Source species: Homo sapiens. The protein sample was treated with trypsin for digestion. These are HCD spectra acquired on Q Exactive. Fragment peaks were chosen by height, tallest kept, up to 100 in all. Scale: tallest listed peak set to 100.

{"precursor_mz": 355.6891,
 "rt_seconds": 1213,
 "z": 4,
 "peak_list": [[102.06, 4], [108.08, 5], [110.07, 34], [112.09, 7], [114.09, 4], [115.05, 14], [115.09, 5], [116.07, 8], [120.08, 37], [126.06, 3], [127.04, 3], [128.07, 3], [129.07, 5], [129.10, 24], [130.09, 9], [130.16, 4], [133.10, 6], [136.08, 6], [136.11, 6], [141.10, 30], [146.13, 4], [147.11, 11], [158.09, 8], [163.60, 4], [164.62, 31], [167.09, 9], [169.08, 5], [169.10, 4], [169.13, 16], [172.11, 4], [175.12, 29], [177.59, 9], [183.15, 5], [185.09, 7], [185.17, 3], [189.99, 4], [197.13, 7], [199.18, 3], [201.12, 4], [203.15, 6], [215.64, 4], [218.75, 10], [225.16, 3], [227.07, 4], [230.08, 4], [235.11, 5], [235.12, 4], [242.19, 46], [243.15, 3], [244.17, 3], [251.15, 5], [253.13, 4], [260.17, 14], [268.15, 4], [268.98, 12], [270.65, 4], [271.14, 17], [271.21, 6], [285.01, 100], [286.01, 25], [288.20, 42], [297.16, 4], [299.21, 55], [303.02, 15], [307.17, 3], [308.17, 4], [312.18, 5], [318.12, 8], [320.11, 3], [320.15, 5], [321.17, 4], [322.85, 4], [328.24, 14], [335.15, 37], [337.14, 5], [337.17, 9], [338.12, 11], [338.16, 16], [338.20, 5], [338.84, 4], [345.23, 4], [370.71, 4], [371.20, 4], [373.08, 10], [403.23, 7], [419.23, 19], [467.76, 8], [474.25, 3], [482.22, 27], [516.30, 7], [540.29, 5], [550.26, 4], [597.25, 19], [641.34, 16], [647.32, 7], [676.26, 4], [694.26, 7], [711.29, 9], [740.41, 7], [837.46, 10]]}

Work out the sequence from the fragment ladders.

With a charge of 4+, the precursor at m/z 355.6891 amounts to 1418.727 Da as a neutral molecule.

Starting from water plus a proton (19.018), the y series reads from the C-terminus:
y1 175.12: +156.10 = R
y2 288.20: +113.08 = L/I
y3 403.23: +115.03 = D
y4 540.29: +137.06 = H
y5 641.34: +101.05 = T
y6 740.41: +99.07 = V
y7 837.46: +97.05 = P
From the final y ion to the full peptide (MH+): 582.27 = a gap that this step does not resolve

Result: [582.27 Da]PVTHDLR, incomplete where a mass is shown. Leu and Ile weigh the same, so both are written L.

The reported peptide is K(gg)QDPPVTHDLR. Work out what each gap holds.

582.27 Da is K(gg)QDP, whose residues add up to 582.276.
Peptide mass: 1418.727 Da (calculated).

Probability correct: 99%
Fragment ions:
mz,ion
110.07,imm H
112.09,imm R-17
158.09,y1-17
175.12,y1
177.59,b2-17^2
235.11,b3-17^2
270.65,y4^2
288.20,y2
312.18,y8^3
321.17,y5^2
370.71,y6^2
371.20,b2
403.23,y3
419.23,y7^2
467.76,y8^2
540.29,y4
641.34,y5
740.41,y6
837.46,y7